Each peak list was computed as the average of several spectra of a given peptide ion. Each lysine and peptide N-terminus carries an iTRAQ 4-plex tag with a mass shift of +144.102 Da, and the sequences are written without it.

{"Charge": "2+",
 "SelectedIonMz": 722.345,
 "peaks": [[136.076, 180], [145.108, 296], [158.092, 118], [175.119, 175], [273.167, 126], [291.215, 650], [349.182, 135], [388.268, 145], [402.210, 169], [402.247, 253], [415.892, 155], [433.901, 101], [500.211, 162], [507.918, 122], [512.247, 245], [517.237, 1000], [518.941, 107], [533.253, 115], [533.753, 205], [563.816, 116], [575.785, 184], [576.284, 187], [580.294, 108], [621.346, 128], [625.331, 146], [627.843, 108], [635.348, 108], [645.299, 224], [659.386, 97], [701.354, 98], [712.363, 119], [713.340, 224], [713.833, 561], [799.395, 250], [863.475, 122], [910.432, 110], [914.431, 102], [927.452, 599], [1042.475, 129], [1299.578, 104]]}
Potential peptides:
- QEDQSSIYSSR - very strong, 99%
Elemental formula: C56[13C]3H94N17[15N]O24
Theoretical neutral mass: 1442.6759 Da
Share of listed intensity explained: 61%
Peak assignments:
mz,ion
517.237,b3
927.452,y8
713.833,parent-NH3++
145.108,tag ion
799.395,y7
512.247,y4
645.299,b4
713.340,parent-H2O++
136.076,immonium Y
175.119,y1
402.210,b2
500.211,b3-NH3
625.331,y5
349.182,y3
1042.475,y9
273.167,b1
712.363,y6
158.092,y1-NH3
910.432,y8-NH3
914.431,b7-H2O

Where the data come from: The sample derives from Plasmodium falciparum. Method used for fragmentation: HCD.